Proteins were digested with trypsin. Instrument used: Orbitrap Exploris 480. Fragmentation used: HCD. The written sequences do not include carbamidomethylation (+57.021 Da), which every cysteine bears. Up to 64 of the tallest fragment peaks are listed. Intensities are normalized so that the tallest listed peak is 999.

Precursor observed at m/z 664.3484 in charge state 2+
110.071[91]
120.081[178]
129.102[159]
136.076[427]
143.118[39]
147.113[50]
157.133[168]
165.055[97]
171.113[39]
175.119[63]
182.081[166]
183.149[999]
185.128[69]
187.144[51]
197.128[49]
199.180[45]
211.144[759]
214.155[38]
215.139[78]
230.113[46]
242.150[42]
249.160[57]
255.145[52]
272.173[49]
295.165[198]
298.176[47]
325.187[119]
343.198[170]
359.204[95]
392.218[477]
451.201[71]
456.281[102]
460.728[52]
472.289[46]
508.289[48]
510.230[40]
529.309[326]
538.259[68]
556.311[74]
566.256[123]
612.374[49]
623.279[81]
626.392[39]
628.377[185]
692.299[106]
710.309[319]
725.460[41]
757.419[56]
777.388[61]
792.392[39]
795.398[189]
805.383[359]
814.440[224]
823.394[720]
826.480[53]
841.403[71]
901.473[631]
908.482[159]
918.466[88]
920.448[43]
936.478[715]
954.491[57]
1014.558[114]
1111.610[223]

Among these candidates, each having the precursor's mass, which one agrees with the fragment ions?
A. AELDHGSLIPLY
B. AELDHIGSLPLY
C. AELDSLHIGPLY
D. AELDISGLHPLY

Candidate A.

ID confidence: 99%
Fragment ions: 110.071 [immonium H]; 136.076 [immonium Y]; 182.081 [y1]; 295.165 [y2]; 392.218 [y3]; 538.259 [a5]; 566.256 [b5]; 623.279 [b6]; 692.299 [b7-H2O]; 710.309 [b7]; 795.398 [a8]; 805.383 [b8-H2O]; 823.394 [b8]; 908.482 [a9]; 918.466 [b9-H2O]; 936.478 [b9]